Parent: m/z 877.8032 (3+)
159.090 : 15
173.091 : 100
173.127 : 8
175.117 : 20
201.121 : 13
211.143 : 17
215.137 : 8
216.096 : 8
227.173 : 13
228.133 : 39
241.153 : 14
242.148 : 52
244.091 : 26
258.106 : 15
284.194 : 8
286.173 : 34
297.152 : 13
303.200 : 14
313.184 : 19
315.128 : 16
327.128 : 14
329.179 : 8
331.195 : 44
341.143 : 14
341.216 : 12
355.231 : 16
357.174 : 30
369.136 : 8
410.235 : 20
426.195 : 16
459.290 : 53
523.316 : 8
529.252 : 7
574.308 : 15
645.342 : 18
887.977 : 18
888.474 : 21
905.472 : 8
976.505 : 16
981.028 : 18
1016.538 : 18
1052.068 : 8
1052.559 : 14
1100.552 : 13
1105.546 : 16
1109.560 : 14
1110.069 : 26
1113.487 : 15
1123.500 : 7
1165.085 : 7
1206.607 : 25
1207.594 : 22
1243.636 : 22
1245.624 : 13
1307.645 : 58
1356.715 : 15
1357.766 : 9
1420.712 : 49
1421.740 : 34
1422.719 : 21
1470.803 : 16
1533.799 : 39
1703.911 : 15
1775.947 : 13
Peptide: TALQDAASVAGLLITTEAM(+15.99)IADKPSK (very strong)
PTMs: oxidation on M19 | Calculated mass: 2630.3837 Da | Explained intensity: 70% | Backbone bonds with an ion: 19 of 25 | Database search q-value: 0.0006 | Order taken from the database: T1-A2, S8-V9, G11-L12, M19-I20, P24-K26
Ions assigned:
159.090 : 15 ?
173.091 : 100 b2
173.127 : 8 ?
175.117 : 20 ?
201.121 : 13 ?
211.143 : 17 ?
215.137 : 8 internal IT
216.096 : 8 internal QD-CO
227.173 : 13 internal LL
228.133 : 39 internal VAG
241.153 : 14 ?
242.148 : 52 internal LQ
244.091 : 26 internal QD
258.106 : 15 internal DAA
284.194 : 8 internal GLL
286.173 : 34 b3
297.152 : 13 ?
303.200 : 14 ?
313.184 : 19 y3-H2O
315.128 : 16 internal QDA
327.128 : 14 ?
329.179 : 8 internal AASV
331.195 : 44 y3
341.143 : 14 ?
341.216 : 12 internal VAGL
355.231 : 16 internal AGLL
357.174 : 30 internal LQD
369.136 : 8 ?
410.235 : 20 ?
426.195 : 16 ?
459.290 : 53 y4
523.316 : 8 ?
529.252 : 7 b5
574.308 : 15 y5
645.342 : 18 y6
887.977 : 18 y17(2+)
888.474 : 21 y17(2+) 13C
905.472 : 8 y8
976.505 : 16 y9
981.028 : 18 y19(2+)
1016.538 : 18 y20(2+)
1052.068 : 8 y21(2+)
1052.559 : 14 ?
1100.552 : 13 ?
1105.546 : 16 y10
1109.560 : 14 y22(2+)
1110.069 : 26 y22(2+) 13C
1113.487 : 15 ?
1123.500 : 7 ?
1165.085 : 7 y23-NH3(2+)
1206.607 : 25 y11
1207.594 : 22 ?
1243.636 : 22 y12-CH4SO
1245.624 : 13 ?
1307.645 : 58 y12
1356.715 : 15 ?
1357.766 : 9 ?
1420.712 : 49 y13
1421.740 : 34 ?
1422.719 : 21 ?
1470.803 : 16 ?
1533.799 : 39 y14
1703.911 : 15 y16
1775.947 : 13 ?

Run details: Digest: trypsin. The mass spectrometer was Q Exactive.